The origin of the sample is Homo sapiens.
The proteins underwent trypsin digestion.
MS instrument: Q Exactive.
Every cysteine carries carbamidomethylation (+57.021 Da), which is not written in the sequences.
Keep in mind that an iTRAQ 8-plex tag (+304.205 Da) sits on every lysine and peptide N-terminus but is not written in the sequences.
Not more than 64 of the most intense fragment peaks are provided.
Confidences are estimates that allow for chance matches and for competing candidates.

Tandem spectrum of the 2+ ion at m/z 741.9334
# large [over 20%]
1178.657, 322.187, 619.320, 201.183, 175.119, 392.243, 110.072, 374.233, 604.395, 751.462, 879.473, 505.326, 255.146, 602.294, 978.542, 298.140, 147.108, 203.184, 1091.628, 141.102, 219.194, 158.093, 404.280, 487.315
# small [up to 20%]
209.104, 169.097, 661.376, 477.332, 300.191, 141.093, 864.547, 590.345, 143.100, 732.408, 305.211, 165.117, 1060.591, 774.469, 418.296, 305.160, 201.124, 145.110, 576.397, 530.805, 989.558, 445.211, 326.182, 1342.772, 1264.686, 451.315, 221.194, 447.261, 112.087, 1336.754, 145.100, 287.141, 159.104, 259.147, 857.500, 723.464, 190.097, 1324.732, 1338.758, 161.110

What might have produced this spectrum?
SLVFIPAEFR
ID confidence: confident, 99%
Not ruled out: none in contention

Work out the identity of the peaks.
322.187 is y2; 619.320 is y5; 175.119 is y1; 392.243 is b1; 604.395 is b3; 751.462 is b4; 879.473 is y7; 505.326 is b2; 602.294 is y5-NH3; 978.542 is y8; 298.140 is int PAE; 1091.628 is y9; 141.102 is int PA-CO; 158.093 is y1-NH3; 487.315 is b2-H2O; 169.097 is int PA; 477.332 is a2; 864.547 is b5; 732.408 is y6; 305.211 is tag ion; 305.160 is y2-NH3; 576.397 is a3; 445.211 is int PAEF; 112.087 is R-NH3 immonium

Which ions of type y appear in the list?
y1, y2, y5, y6, y7, y8 and y9.

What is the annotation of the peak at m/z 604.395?
What appears at m/z 604.395 is b3, namely the first 3 residues (SLV), charge 1+.

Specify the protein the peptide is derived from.
Collagen alpha-3(VI) chain (COL6A3, P12111), residues 600 to 609.